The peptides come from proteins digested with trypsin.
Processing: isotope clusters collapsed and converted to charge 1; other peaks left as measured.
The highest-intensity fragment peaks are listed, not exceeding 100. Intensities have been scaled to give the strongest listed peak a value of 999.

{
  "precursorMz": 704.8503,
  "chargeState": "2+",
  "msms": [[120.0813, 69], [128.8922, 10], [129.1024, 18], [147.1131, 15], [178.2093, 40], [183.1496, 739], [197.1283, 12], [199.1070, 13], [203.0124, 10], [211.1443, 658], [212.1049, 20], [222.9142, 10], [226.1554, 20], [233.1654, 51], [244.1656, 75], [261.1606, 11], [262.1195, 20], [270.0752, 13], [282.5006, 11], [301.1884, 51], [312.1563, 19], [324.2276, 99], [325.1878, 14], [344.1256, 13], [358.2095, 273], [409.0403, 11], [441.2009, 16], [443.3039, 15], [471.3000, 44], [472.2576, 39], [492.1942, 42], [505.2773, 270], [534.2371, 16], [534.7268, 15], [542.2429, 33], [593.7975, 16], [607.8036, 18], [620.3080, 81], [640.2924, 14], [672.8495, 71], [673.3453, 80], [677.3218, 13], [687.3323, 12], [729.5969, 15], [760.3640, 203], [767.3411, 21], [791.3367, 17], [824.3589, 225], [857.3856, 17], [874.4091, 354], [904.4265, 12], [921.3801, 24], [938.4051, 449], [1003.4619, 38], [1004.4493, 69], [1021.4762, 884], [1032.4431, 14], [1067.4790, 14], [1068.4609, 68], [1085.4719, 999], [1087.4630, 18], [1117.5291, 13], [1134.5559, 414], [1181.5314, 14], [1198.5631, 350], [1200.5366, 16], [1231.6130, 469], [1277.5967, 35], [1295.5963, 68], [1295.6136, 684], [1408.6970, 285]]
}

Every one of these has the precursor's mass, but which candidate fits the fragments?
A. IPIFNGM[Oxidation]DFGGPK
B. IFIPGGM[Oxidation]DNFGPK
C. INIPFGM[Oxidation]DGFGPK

A
b and y ion matches: 16 for A, 10 for B and 10 for C.

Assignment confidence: very high, 99%
Peak identities: imm(F) = 120.08; y1-18 = 129.10; y1 = 147.11; a2 = 183.15; b2 = 211.14; GGP internal = 212.10; y2-18 = 226.16; IF-28 internal = 233.17; y2 = 244.17; IF internal = 261.16; FN internal = 262.12; y3 = 301.19; b3 = 324.23; y4 = 358.21; a4 = 443.30; b4 = 471.30; PIFN internal = 472.26; y5 = 505.28; y10-18(2+) = 534.24; y10-17(2+) = 534.73; y6 = 620.31; precursor-64(2+) = 672.85; precursor-64(2+) 13C = 673.35; y8-64 = 760.36; y7 = 767.34; y8 = 824.36; y9-64 = 874.41; b8 = 904.43; y9-17 = 921.38; y9 = 938.41; y10-64 = 1021.48; y10 = 1085.47; y11-64 = 1134.56; y11-17 = 1181.53; y11 = 1198.56; y12-64 = 1231.61; y12-18 = 1277.60; y12 = 1295.61; precursor = 1408.70